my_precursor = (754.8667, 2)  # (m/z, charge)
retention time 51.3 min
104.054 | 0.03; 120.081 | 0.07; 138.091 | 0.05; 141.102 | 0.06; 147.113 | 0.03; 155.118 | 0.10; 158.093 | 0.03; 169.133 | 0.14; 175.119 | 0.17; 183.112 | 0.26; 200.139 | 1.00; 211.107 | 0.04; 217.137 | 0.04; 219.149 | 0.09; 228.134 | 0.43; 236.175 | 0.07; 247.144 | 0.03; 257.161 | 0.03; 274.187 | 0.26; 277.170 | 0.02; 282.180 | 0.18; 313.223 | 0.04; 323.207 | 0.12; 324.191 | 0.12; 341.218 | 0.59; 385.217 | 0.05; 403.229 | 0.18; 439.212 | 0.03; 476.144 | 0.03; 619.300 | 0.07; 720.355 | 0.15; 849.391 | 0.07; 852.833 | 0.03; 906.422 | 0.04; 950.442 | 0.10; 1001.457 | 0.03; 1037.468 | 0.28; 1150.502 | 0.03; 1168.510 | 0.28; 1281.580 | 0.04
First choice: NLLMSTETTDEVR
Probability: 0.99
Mods: none | Theoretical neutral mass: 1507.7188 Da | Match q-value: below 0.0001 | Protein match: tRNA-dihydrouridine synthase (BG04_2241, A0A0B6ATJ0) | Protein positions: 299-311 | Precursor neutral mass: 1507.719 Da | Order not fixed by the main ion series: N1-L2, T9-D10
Peaks accounted for: {"104.054": "Imm-M", "158.093": "y(1)-17", "175.119": "y(1)", "200.139": "a(2)", "211.107": "b(2)-17", "228.134": "b(2)", "257.161": "y(2)-17", "274.187": "y(2)", "313.223": "a(3)", "323.207": "b(3)-18", "324.191": "b(3)-17", "341.218": "b(3)", "385.217": "y(3)-18", "403.229": "y(3)", "619.300": "y(5)", "720.355": "y(6)", "849.391": "y(7)", "950.442": "y(8)", "1037.468": "y(9)", "1150.502": "y(10)-18", "1168.510": "y(10)", "1281.580": "y(11)"}

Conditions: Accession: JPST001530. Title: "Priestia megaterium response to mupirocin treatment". Sample organism: Priestia megaterium NBRC 15308 = ATCC 14581. Proteolytic enzyme: trypsin. MS used: Q Exactive.